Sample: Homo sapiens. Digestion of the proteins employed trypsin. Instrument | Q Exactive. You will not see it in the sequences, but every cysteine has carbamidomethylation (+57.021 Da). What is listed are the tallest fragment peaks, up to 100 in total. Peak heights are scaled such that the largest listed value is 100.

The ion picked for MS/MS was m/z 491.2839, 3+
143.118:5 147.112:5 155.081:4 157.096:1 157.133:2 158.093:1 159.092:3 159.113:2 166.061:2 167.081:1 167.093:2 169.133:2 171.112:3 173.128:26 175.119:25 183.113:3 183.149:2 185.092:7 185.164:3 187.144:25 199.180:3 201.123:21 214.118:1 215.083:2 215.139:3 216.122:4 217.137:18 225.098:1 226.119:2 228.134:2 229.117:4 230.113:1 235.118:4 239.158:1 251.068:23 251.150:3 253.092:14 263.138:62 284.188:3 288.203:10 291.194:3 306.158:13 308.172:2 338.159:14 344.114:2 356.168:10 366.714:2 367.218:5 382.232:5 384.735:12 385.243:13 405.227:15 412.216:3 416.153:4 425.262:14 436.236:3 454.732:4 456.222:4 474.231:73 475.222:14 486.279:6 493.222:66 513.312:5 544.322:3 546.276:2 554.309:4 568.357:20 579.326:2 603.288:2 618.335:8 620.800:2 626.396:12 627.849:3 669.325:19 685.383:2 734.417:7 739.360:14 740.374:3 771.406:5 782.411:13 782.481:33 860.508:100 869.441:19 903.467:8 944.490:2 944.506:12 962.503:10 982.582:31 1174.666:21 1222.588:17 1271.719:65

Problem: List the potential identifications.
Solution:
1) VTPSVQPHLQPIR | 99%

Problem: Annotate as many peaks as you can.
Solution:
158.093  y(1)-NH3
173.128  a(2)
175.119  y(1)
183.113  b(2)-H2O
201.123  b(2)
288.203  y(2)
382.232  y(6)^2
412.216  internal PSVQ
513.312  y(4)
544.322  y(9)^2
579.326  y(10)-NH3^2
626.396  y(5)
627.849  y(11)-NH3^2
860.508  y(7)
1174.666  y(10)
1271.719  y(11)